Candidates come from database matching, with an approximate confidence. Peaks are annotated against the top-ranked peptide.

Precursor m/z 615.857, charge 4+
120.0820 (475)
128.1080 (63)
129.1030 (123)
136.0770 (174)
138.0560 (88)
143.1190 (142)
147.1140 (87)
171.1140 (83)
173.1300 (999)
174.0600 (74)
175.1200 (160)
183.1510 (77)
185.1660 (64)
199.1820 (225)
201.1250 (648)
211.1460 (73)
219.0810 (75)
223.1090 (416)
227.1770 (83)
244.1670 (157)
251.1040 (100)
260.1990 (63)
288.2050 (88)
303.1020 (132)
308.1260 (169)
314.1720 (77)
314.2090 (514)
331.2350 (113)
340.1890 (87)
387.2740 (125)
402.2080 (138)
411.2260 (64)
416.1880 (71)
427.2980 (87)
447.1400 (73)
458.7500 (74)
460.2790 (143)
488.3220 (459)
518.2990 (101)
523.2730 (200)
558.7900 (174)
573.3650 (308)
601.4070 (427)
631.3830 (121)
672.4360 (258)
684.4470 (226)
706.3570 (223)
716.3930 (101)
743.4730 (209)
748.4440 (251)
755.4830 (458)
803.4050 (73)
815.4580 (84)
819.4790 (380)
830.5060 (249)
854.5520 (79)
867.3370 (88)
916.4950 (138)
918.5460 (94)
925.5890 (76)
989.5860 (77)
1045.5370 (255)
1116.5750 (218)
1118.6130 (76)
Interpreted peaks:
y1 +R 175.1200
y2 +L 288.2050
y3 +V 387.2740
y4 +T 488.3220
y5 +I 601.4070
y6 +M(ox) 748.4440
y7 +A 819.4790
y8 +V 918.5460
y9 +A 989.5860
b2 +TV 201.1250
b3 +L 314.2090
b4 +I 427.2980
y6-CH4SO 684.4470
y7-CH4SO 755.4830
y8-CH4SO 854.5520
y9-CH4SO 925.5890
a2 173.1300
internal LEA 314.1720
internal EPL 340.1890
internal PLEA 411.2260
Candidate: TVLIPIAHGTEPLEAVAM(ox)ITVLR
Posterior probability: 99%
PTMs: oxidation on M18
Elemental formula: C111H190N28O32S
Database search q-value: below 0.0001
Protein match: Protein DJ-1 homolog A (DJ1A, Q9FPF0)
Protein positions: 7-29
Neutral mass: 2459.399 Da

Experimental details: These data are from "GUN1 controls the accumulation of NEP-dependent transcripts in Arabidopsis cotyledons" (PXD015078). The sample under study is from Arabidopsis thaliana. Experimental condition: strain: Col-0; genotype: wild type; material: seedlings (cotyledons); treatment: lincomycin; time: 6 days after sowing; extract: soluble protein fraction. Digestion: trypsin. Mass spectrometer: Q Exactive.